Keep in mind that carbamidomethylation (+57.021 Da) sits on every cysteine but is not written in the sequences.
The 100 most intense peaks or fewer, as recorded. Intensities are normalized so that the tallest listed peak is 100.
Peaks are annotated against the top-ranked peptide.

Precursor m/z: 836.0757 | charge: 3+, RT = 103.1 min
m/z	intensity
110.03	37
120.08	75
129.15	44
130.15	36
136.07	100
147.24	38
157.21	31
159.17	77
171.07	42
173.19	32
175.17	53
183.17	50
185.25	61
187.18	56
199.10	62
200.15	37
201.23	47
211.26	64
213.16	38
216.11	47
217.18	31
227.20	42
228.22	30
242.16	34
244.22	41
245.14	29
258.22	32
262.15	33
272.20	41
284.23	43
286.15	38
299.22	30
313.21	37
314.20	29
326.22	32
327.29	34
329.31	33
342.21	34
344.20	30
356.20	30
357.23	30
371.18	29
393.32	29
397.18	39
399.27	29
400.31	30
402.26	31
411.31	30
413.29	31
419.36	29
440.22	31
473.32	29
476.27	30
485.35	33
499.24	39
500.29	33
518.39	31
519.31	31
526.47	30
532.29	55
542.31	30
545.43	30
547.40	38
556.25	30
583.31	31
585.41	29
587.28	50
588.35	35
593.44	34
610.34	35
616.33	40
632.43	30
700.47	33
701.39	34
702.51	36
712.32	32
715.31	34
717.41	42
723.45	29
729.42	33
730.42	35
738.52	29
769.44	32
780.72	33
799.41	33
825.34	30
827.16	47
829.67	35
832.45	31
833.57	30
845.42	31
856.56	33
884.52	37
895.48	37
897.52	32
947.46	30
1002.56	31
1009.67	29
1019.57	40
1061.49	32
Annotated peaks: y1 = 175.17 | y4 = 532.29 | y6 = 717.41 | y7 = 832.45 | y8 = 947.46 | y9 = 1061.49 | b2 = 227.20 | b4 = 411.31 | b6 = 583.31 | b7 = 730.42 | b11^2+ = 593.44 | b13^2+ = 723.45 | b16^2+ = 895.48 | b4-18 = 393.32 | a2 = 199.10 | immonium F = 120.08
Candidate: EPLATAFPLMNLM(+15.99)NDDGQPLFR - likely or EPLATAFPLM(+15.99)NLMNDDGQPLFR - long shot
Neutral mass: 2505.205 Da

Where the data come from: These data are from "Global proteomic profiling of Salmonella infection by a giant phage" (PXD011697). Biological source: Salmonella phage SPN3US. Experimental condition: material: cells; medium: M9CA medium with glucose. The protein sample was treated with trypsin for digestion. The instrument in this experiment was Orbitrap Fusion Lumos. Fragment m/z values are accurate only to about 0.5.